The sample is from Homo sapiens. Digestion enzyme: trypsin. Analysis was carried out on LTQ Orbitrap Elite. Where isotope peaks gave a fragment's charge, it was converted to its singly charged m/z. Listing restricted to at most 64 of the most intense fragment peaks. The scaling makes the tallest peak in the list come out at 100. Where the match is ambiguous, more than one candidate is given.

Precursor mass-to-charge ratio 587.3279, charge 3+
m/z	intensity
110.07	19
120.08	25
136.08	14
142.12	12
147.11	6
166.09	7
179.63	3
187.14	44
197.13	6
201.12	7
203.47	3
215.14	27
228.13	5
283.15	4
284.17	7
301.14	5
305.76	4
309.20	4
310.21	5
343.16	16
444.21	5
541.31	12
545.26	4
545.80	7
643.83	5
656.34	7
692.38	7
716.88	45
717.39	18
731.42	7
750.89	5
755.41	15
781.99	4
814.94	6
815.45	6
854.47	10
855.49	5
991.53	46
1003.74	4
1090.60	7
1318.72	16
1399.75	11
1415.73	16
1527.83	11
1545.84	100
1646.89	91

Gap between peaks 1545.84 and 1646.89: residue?
The difference is 101.05, which corresponds to threonine (T), residue mass 101.05.

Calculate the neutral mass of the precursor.
1758.962 Da, the result of (m/z minus 1.00728) times 3.

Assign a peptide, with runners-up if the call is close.
ITINDIVHVVDSGLHK - 99%

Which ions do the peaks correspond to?
1545.84 = y_14; 1646.89 = y_15; 991.53 = y_9; 716.88 = y_13(2+); 187.14 = a_2; 215.14 = b_2; 110.07 = imm. H; 1318.72 = y_12; 1415.73 = y_13-NH3; 343.16 = int IND; 755.41 = y_7; 541.31 = y_5; 1527.83 = y_14-H2O; 854.47 = y_8; 656.34 = y_6; 1090.60 = y_10; 284.17 = y_2; 545.80 = y_10(2+); 147.11 = y_1; 814.94 = y_15-H2O(2+); 197.13 = b_2-H2O; 310.21 = b_3-H2O; 228.13 = int IN